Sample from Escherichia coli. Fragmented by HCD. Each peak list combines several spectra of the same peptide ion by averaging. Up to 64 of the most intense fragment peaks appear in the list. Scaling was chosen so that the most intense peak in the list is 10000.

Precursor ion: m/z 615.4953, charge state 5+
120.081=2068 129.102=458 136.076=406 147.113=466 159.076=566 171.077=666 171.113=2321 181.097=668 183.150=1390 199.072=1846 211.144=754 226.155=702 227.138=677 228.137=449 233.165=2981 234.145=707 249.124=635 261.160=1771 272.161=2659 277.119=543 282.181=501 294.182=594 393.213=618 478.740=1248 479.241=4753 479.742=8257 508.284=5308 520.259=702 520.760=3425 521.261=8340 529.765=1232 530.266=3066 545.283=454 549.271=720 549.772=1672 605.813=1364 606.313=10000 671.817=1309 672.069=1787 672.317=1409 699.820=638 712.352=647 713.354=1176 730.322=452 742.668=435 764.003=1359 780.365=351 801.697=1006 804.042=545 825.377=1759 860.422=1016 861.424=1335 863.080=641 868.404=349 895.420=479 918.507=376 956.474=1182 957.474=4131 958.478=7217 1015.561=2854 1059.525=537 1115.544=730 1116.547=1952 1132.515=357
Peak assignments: 545.283 y4 | 868.404 y7 +GEH | 1132.515 y9 +TY | 699.820 y11^2 +HE | 730.322 y18^3 | 764.003 y19^3 +T | 801.697 y20^3 +L | 825.377 y21^3 +A | 863.080 y22^3 +L | 895.420 y23^3 +P | 261.160 b2 +IF | 233.165 a2 | 120.081 immonium F | 136.076 immonium Y
Peptide call: IFEPLALTTGVRM[+15.9949]DDHETYGEHWSPR (confidence 0.90)
Elemental formula: C136H201N37O43S; Matched intensity: 13%; From protein: Colicin I receptor (cirA, P17315); Protein positions: 372-397; Order taken from the database: I1-F2, T9-D15, H16-E17, T18-Y19, G20-H22, W23-R26